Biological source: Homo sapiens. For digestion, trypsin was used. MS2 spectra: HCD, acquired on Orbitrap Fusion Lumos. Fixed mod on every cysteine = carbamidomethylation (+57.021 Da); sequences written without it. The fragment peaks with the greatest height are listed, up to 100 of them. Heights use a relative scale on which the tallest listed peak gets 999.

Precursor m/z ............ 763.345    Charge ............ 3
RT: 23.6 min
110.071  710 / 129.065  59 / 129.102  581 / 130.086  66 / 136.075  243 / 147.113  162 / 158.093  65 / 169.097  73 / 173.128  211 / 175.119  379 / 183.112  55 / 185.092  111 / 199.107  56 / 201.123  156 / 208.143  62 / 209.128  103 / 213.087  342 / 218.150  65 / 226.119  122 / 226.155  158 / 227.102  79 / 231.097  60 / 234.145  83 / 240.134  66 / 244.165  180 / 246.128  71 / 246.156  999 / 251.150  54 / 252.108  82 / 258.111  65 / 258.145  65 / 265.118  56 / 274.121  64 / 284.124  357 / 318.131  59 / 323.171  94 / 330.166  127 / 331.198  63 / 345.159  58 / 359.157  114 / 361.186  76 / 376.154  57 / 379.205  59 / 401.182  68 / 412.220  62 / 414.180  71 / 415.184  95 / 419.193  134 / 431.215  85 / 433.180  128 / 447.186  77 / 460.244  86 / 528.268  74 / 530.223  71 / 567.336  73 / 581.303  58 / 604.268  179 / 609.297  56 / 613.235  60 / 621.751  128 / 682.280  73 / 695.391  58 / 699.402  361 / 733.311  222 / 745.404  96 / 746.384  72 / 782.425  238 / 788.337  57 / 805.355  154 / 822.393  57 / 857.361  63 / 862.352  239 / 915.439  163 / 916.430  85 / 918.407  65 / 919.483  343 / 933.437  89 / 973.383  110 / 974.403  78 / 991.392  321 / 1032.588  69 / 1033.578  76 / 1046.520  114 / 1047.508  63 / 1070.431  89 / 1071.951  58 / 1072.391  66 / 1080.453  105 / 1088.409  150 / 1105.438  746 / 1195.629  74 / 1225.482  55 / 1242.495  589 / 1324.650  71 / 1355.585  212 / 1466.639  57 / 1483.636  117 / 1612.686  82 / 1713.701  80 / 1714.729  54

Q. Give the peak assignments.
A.
175.119 → y1
246.156 → y2
361.186 → y3
604.268 → y5
733.311 → y6
862.352 → y7
991.392 → y8
1105.438 → y9
1242.495 → y10
621.751 → y10 2+
1355.585 → y11
1483.636 → y12
1612.686 → y13
1713.701 → y14
857.361 → y14 2+
974.403 → y16 2+
1080.453 → y18 2+
226.155 → b2
412.220 → b4
933.437 → b8
1046.520 → b9
158.093 → y1-NH3
973.383 → y8-H2O
1088.409 → y9-NH3
1225.482 → y10-NH3
613.235 → y10-NH3 2+
1071.951 → y18-NH3 2+
208.143 → b2-H2O
209.128 → b2-NH3
323.171 → b3-H2O
788.337 → b7-NH3
185.092 → int PD-CO
213.087 → int PD
231.097 → int TE
251.150 → int LH
252.108 → int HN
265.118 → int YT
284.124 → int PDA
359.157 → int TEQ
447.186 → int PDAY
110.071 → Imm-H
136.075 → Imm-Y

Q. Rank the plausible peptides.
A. KPDAYTEQLHNEEENEDAR [0.90]

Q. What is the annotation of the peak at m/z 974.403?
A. The peak at m/z 974.403 comes from y16 2+, that is, the last 16 residues (AYTEQLHNEEENEDAR), charge 2+.

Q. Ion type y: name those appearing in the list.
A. y1, y2, y3, y5, y6, y7, y8, y9, y10, y11, y12, y13, y14, y16 and y18.

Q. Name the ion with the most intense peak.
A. m/z 246.156, ion y2, the last 2 residues (AR), charge 1+.

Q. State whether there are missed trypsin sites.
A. It has none.